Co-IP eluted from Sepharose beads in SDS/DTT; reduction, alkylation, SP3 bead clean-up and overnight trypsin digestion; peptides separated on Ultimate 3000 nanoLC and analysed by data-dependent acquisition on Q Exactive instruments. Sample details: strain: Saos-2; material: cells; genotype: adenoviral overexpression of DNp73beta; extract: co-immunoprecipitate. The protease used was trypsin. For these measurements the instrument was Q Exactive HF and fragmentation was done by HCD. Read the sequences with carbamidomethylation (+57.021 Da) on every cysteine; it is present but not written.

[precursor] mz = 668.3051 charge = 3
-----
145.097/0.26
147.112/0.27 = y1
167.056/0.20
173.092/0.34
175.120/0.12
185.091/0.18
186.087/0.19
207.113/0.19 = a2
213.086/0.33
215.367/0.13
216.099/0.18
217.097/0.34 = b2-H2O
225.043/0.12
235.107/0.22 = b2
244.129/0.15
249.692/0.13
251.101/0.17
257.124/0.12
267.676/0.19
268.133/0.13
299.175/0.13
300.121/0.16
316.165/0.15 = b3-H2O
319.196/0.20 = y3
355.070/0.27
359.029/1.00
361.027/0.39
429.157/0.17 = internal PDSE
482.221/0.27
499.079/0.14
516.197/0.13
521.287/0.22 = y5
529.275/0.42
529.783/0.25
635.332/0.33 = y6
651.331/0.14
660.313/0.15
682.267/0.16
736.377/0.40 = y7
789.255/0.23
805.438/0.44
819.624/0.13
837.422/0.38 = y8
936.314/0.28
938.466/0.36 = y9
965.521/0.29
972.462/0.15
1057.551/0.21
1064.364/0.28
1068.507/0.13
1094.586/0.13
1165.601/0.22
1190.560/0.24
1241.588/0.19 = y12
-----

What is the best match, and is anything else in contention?
FSVPDSESSETTTNTTTAK [99%]

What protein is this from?
Protein phosphatase 1 regulatory subunit 12B (PPP1R12B, O60237), residues 755 to 773.

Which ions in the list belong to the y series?
y1, y3, y5, y6, y7, y8, y9 and y12.